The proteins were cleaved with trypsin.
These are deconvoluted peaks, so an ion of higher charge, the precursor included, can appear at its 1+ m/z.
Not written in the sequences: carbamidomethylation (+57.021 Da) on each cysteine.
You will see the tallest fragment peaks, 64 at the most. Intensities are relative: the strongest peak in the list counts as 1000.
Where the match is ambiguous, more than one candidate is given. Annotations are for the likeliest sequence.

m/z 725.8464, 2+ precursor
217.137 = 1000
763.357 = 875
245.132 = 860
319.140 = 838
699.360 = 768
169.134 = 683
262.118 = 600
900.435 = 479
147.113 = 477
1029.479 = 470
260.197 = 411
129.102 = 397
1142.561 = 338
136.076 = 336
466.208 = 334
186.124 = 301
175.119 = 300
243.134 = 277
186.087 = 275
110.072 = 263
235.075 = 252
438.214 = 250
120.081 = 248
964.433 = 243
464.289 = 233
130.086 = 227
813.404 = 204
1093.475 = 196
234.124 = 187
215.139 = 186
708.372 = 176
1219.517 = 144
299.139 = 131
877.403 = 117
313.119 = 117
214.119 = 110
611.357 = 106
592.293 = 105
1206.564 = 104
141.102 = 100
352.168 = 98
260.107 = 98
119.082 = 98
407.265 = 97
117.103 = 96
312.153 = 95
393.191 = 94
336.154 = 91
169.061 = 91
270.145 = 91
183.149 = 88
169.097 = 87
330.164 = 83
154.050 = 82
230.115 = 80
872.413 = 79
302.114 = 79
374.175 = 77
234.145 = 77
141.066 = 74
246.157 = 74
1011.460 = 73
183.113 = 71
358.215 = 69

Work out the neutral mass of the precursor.
1449.678 Da, from (m/z − 1.00728) × 2.

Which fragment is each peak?
175.12 is y1, 246.16 is y2, 393.19 is y3, 763.36 is y6, 877.40 is y7, 964.43 is y8, 1093.48 is y9, 1206.56 is y10, 245.13 is b2, 358.22 is b3, 699.36 is y6-64, 813.40 is y7-64, 900.44 is y8-64, 1029.48 is y9-64, 1142.56 is y10-64, 217.14 is a2, 312.15 is internal IES-18, 330.16 is internal IES, 374.18 is internal MIE

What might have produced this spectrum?
LMIESNPCIM(ox)AR [99%]